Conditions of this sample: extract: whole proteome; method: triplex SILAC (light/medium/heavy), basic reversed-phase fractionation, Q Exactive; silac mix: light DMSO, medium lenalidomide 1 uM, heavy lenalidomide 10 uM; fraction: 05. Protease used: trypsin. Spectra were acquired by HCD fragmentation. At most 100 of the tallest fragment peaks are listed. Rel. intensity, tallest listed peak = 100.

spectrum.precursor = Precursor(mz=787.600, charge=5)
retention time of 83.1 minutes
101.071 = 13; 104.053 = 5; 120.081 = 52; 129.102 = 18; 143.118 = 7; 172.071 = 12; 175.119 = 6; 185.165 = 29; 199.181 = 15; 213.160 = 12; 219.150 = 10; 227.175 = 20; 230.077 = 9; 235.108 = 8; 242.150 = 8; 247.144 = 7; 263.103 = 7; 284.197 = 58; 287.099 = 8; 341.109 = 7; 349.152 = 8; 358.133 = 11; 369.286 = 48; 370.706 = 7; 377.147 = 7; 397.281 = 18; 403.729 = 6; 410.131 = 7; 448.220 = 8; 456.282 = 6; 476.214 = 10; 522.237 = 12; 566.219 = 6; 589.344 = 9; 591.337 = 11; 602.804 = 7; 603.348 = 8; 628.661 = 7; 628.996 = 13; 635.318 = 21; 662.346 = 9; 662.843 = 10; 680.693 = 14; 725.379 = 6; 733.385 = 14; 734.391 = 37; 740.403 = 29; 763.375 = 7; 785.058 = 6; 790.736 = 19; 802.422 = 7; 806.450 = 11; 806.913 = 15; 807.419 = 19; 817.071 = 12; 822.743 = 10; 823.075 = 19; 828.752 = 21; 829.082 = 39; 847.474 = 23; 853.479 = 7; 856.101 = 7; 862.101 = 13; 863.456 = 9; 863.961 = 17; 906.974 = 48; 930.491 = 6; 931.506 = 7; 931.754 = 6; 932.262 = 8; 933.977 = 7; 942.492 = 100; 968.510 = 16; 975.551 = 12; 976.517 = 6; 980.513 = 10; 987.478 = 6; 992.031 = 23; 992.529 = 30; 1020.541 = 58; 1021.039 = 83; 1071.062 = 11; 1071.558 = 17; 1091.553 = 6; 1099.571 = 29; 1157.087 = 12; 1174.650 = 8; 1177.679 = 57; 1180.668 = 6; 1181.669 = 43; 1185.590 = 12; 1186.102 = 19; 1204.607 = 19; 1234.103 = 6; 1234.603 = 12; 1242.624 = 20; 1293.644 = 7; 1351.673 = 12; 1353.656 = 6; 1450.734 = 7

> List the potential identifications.
VIKDFMIQGGDFVNGDGTGVASIYRGPFADENFKLR
Conf.: secure, 99%

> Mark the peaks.
942.492: y16++; 1021.039: y18++ iso1; 1020.541: y18++; 120.081: F immonium; 906.974: y15++; 829.082: y23+++ iso1; 734.391: b6; 992.529: y8; 185.165: a2; 1099.571: y20++; 847.474: b7; 992.031: y17++; 828.752: y23+++; 1242.624: y23++; 1186.102: y22++ iso1; 807.419: y13++ iso1; 790.736: y22+++; 1204.607: b11; 1071.558: b10-H2O; 863.961: y14++ iso1; 806.913: y13++; 733.385: y20+++; 680.693: y18+++; 628.996: y16+++ iso1; 101.071: Q immonium; 1234.603: b24-NH3++; 1185.590: y22++; 522.237: int(KDFM); 1351.673: b12; 172.071: int(NG); 213.160: b2; 1157.087: y21++; 358.133: int(QGGD); 806.450: y6; 1071.062: y19++; 219.150: int(FV-CO); 476.214: int(DFVN); 863.456: y14++; 230.077: int(GGD); 242.150: int(IQ); 287.099: int(NGD); 235.108: int(DF-CO); 603.348: b5; 1293.644: y11; 602.804: b11++; 377.147: int(GGDF); 247.144: int(FV); 628.661: y16+++; 933.977: y16-NH3++; 263.103: int(DF); 1450.734: b13; 1234.103: b24-H2O++; 175.119: y1; 456.282: b4; 403.729: y6++; 725.379: y12++; 104.053: M immonium

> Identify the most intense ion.
The signal at m/z 942.492 is annotated y16++: the last 16 residues (ASIYRGPFADENFKLR), charge 2+.